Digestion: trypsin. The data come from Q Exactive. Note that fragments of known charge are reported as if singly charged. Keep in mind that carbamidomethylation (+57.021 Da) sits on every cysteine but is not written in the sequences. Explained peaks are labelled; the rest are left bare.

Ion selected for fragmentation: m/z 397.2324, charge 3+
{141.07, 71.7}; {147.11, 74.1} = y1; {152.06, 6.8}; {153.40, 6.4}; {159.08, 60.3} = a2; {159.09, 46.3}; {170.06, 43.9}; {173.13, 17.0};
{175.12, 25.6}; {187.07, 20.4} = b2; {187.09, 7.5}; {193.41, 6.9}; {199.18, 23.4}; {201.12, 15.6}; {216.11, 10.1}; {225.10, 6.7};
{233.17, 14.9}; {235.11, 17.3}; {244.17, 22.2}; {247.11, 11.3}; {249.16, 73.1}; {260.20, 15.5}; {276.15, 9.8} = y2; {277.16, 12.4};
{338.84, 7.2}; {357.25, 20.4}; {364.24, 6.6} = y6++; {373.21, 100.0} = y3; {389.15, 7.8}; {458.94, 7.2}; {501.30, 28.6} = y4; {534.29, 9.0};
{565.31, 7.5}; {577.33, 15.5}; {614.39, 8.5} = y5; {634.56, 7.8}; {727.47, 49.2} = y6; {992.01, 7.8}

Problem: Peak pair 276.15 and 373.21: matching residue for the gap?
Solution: A difference of 97.06 is observed; it matches proline (P), residue mass 97.05.

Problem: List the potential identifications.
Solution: {"GEYLLLKPEK": "99%"}